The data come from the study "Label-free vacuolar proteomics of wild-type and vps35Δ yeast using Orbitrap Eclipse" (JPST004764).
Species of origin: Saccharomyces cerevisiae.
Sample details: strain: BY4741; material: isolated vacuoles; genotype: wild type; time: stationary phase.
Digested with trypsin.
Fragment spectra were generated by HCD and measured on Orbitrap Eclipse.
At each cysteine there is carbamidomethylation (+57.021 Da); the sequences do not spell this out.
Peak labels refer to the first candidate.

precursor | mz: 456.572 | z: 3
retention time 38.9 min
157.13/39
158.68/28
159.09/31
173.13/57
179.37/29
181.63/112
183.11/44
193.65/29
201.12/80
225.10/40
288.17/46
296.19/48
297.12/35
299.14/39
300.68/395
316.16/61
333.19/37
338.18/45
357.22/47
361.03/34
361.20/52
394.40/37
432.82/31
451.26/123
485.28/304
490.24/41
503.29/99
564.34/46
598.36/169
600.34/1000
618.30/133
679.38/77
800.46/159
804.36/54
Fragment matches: y2 at 361.20, y3 at 490.24, y5 at 618.30, y7 at 804.36, b2 at 225.10, b3 at 338.18, b4 at 451.26, b6 at 679.38, W immonium at 159.09
Best hit: HSILIDAGAEWR - 99%
Mods: none
Molecular formula: C61H94N18O18
Calculated mass: 1366.6993 Da
Matched intensity: 17%
Backbone bonds with an ion: 8 of 11
From protein: Uncharacterized peptidase YFR006W (YFR006W, P43590)
Taxon: Saccharomyces cerevisiae
Precursor neutral mass: 1366.694 Da
Order not fixed by the main ion series: H1-S2, G8-A9, W11-R12